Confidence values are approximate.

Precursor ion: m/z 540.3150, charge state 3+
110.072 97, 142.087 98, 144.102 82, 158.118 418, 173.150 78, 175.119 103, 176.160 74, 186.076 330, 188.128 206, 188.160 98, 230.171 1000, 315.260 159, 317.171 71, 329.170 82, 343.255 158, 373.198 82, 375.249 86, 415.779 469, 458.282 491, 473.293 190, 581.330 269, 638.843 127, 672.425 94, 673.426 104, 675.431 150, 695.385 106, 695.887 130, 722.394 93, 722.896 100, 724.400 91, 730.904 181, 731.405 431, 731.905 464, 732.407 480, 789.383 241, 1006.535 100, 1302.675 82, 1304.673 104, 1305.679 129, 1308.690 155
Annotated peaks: y2 +D[Dehydrated]K[TMT6plex] (473.293) | y3++ +K[TMT6plex] (415.779) | y6++ +SED (581.330) | y7++ +D (638.843) | b1 +[TMT6plex]-L (343.255) | b2 +D (458.282) | b5 +SED (789.383) | a1 (315.260) | cleaved tag (230.171)
Top hit: [TMT6plex]-LDSEDK[TMT6plex]D[Dehydrated]K[TMT6plex] (90%)
Calculated monoisotopic mass: 1617.9182 Da; Error: +3.0 ppm; Share of listed intensity explained: 39%; Bond coverage: 4 of 7; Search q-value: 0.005; From protein: Elongation factor 2 (Eef2, P58252); Protein's organism: Mus musculus

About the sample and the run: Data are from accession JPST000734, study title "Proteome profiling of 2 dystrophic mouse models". The analysed material came from Mus musculus. Recorded for this sample: strain: C57BL/6 background; material: tibialis anterior muscle; health: mixed: healthy and Duchenne muscular dystrophy models; time: 80 weeks of age; multiplexed genotypes: wild type, mdx, mdx52 (3 mice each); fraction: IEF fraction 34. Enzymatic digestion was performed using trypsin. Setup: Q Exactive, HCD.